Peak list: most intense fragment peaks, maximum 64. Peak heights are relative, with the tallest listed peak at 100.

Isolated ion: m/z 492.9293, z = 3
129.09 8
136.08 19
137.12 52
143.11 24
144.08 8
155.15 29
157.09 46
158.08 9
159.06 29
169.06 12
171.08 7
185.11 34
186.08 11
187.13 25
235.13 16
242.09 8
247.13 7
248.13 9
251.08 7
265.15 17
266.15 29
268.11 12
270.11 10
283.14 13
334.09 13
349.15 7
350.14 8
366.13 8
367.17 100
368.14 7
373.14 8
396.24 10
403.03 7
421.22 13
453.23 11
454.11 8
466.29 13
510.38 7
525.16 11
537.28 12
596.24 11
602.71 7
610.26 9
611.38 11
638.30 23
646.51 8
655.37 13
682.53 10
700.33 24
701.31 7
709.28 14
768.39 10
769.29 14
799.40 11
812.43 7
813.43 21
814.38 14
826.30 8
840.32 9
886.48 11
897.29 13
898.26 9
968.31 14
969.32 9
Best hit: LAANSDHLMQIQK(+8) [confident]
Calculated mass: 1475.7646 Da | Precursor error: +1.0 ppm | Bond coverage: 9 of 12 | Precursor neutral mass: 1475.766 Da | Stretches of unproven order: N4-D6, M9-Q10
Ions assigned:
137.12 y1-18
155.15 y1
157.09 a2
185.11 b2
265.15 y2-18
266.15 y2-17
283.14 y2
396.24 y3
453.23 y7^2+
611.38 y10^2+
655.37 y5
682.53 y12^2+
709.28 b7
768.39 y6

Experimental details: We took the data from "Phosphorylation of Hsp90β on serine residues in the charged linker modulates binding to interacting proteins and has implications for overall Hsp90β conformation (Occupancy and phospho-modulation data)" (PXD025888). Taxonomy: Homo sapiens. Which instrument? Orbitrap Fusion. The fragment scans are low resolution (about ±0.5 m/z).